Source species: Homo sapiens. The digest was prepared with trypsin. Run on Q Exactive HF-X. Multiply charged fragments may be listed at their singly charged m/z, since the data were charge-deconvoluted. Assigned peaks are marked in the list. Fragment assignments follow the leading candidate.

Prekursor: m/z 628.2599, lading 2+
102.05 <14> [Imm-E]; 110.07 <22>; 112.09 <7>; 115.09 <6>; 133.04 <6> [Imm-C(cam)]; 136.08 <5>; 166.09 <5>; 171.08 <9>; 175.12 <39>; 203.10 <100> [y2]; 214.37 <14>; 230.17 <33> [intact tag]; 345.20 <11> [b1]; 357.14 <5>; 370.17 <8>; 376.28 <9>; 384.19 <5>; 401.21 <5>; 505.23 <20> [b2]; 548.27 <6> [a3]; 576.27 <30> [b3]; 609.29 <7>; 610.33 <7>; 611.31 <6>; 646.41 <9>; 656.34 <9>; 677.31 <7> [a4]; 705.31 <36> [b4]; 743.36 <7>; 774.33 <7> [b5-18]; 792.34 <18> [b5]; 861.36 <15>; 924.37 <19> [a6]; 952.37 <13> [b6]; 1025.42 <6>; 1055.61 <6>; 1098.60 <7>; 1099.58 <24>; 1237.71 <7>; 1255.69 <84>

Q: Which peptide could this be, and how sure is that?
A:
* (+229.16)-DC(+57.02)AESC(+57.02)TPS, 99%

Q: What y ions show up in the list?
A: y2.

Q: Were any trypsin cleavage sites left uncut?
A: No missed cleavages.

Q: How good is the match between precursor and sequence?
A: Since the calculated m/z is 628.2602, the error works out to -0.6 ppm.

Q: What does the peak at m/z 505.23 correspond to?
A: Peak at m/z 505.23, assigned b2: the first 2 residues (DC), charge 1+.